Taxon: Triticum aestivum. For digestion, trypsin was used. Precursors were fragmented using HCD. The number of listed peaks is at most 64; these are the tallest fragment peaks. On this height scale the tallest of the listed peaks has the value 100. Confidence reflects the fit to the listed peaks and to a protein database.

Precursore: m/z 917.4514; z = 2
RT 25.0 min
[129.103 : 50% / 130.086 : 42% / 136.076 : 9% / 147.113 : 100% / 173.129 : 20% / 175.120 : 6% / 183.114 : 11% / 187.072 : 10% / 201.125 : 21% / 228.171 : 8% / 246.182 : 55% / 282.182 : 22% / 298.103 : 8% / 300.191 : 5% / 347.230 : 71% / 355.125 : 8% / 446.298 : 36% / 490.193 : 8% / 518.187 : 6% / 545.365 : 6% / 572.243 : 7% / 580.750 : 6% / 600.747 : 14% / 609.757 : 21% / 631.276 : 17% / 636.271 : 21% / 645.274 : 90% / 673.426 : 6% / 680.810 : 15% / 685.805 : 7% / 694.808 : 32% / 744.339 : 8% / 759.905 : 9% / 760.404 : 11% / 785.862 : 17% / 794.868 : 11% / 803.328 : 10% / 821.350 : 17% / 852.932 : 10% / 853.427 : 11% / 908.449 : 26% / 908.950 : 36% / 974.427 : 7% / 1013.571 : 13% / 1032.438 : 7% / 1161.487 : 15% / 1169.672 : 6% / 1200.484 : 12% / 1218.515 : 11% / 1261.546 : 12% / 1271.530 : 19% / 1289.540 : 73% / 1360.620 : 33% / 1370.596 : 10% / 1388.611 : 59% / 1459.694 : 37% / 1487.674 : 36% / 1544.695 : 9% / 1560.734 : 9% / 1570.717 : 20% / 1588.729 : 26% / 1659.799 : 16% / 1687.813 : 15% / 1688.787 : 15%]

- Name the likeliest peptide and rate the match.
    EGEGYERPNEGAVVTVK (99%)

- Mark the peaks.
  147.113: y1
645.274: b12^2
1289.540: b12
347.230: y3
1388.611: b13
246.182: y2
129.103: y1-18
130.086: y1-17
1459.694: a14
908.950: parent-17^2
1487.674: b14
446.298: y4
1360.620: a13
694.808: b13^2
908.449: parent-18^2
1588.729: b15
282.182: int. VVT-18
609.757: b11^2
636.271: b12-18^2
201.125: int. VT
173.129: int. VT-28
1570.717: b15-18
1271.530: b12-18
785.862: b15-18^2
821.350: b7
1659.799: a16
1161.487: b10
1687.813: b16
600.747: b11-18^2
1013.571: y10
1200.484: b11-18
1261.546: a12
853.427: y16^2 iso1
183.114: int. VT-18
760.404: y14^2 iso1
1218.515: b11
794.868: b15^2
803.328: b7-18
1370.596: b13-18
187.072: b2
852.932: y16^2
1560.734: a15
759.905: y14^2
136.076: Y immonium
355.125: b4-18
744.339: b14^2
298.103: b3-18
228.171: y2-18
572.243: b10-18^2
685.805: b13-18^2
1032.438: b9
545.365: y5
673.426: y7
518.187: b5-18
1169.672: y11
300.191: int. VVT

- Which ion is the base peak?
  The m/z 147.113 peak is y1, meaning the last residue (K), charge 1+.

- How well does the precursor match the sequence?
  Error in ppm: -1.2 (calculated m/z 917.4525).

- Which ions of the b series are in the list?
  b2, b7, b9, b10, b11, b12, b13, b14, b15 and b16.